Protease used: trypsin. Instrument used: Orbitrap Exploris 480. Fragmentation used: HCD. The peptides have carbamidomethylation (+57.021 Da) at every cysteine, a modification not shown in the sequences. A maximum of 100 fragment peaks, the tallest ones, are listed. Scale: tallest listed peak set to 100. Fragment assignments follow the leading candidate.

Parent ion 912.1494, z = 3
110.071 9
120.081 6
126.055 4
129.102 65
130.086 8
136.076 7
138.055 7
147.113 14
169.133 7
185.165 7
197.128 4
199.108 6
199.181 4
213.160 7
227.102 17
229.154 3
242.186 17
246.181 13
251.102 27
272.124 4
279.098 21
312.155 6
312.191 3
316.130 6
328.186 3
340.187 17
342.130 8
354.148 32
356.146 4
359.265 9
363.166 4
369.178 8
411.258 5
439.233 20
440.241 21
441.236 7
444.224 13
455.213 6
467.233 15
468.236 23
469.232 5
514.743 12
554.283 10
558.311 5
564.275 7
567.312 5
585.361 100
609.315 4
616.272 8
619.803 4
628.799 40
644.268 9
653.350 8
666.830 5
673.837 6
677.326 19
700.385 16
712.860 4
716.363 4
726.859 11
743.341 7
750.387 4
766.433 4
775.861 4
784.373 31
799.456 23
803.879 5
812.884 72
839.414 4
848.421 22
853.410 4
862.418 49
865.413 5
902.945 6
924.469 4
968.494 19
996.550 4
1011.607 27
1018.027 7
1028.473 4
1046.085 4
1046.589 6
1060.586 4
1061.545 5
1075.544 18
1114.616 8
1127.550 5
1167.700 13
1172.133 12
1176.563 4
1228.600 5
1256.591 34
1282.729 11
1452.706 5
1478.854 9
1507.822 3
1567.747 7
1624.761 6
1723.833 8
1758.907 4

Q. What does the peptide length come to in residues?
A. The peptide has 24 residues.

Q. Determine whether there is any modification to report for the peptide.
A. No modifications to list.

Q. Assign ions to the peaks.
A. 147.11 -> y1 | 246.18 -> y2 | 359.27 -> y3 | 585.36 -> y5 | 700.39 -> y6 | 799.46 -> y7 | 1011.61 -> y9 | 1167.70 -> y11 | 1282.73 -> y12 | 1478.85 -> y14 | 996.55 -> y18++ | 1046.09 -> y19++ | 1114.62 -> y20++ | 1172.13 -> y21++ | 279.10 -> b2 | 644.27 -> b5 | 743.34 -> b6 | 1028.47 -> b8 | 514.74 -> b8++ | 1127.55 -> b9 | 564.28 -> b9++ | 1256.59 -> b10 | 628.80 -> b10++ | 677.33 -> b11++ | 1452.71 -> b12 | 726.86 -> b12++ | 1567.75 -> b13 | 784.37 -> b13++ | 1624.76 -> b14 | 812.88 -> b14++ | 1723.83 -> b15 | 862.42 -> b15++ | 968.49 -> b17++ | 1018.03 -> b18++ | 1075.54 -> b19++ | 129.10 -> y1-H2O | 130.09 -> y1-NH3 | 229.15 -> y2-NH3 | 363.17 -> b6-H2O++ | 775.86 -> b13-NH3++ | 803.88 -> b14-H2O++ | 853.41 -> b15-H2O++ | 902.95 -> b16-H2O++ | 251.10 -> a2 | 616.27 -> a5 | 1228.60 -> a10 | 169.13 -> internal PV-CO | 185.17 -> internal VL-CO | 197.13 -> internal PV | 199.11 -> internal EP-CO | 213.16 -> internal VL | 227.10 -> internal EP | 272.12 -> internal VDG | 312.16 -> internal PVD | 328.19 -> internal LVD | 340.19 -> internal PEL | 342.13 -> internal DPE | 369.18 -> internal PVDG | 455.21 -> internal DPEL | 567.31 -> internal PVDGVV | 110.07 -> imm H | 136.08 -> imm Y | 1046.59 -> y19++ M+1

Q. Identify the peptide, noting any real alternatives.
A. DYIDHVERVEPVDGVVLVDPELVK [almost certain]

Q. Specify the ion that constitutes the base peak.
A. m/z 585.361: y5, the last 5 residues (PELVK), charge 1+.

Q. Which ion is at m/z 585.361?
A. m/z: 585.361 | Ion: y5 | Description: the last 5 residues (PELVK), charge 1+

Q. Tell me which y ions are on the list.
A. y1, y2, y3, y5, y6, y7, y9, y11, y12, y14, y18, y19, y20 and y21.